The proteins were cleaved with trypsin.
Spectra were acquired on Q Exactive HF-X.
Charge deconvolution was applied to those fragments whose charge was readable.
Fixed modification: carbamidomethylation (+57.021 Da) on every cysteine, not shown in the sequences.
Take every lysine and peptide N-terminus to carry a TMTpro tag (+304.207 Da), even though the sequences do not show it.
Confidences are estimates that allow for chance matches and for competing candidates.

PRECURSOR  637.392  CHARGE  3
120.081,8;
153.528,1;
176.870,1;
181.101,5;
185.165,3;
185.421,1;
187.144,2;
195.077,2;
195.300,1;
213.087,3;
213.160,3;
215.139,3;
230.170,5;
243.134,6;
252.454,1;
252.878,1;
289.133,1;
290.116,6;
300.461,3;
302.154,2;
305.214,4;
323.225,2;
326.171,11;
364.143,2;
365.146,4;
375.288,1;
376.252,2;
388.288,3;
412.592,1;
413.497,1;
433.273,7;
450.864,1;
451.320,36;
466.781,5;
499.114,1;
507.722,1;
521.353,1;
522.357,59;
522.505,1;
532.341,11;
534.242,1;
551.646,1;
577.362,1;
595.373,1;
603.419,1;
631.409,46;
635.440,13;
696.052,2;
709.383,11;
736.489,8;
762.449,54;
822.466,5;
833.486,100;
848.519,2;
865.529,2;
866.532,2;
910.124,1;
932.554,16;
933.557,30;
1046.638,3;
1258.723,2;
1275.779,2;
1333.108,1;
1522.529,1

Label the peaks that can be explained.
451.320 is y1 +K; 522.357 is y2 +A; 635.440 is y3 +L; 736.489 is y4 +T; 865.529 is y5 +E; 433.273 is b1 +Q; 532.341 is b2 +V; 631.409 is b3 +V; 762.449 is b4 +M; 833.486 is b5 +A; 932.554 is b6 +V; 603.419 is a3; 185.165 is internal VL-CO; 187.144 is internal TL-CO; 213.160 is internal VL; 215.139 is internal TL; 243.134 is internal LE; 302.154 is internal VMA; 305.214 is tag ion

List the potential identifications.
QVVMAVLETLAK 99%

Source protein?
Importin-4 (IPO4, A0A9F2R5M3), residues 102 to 113.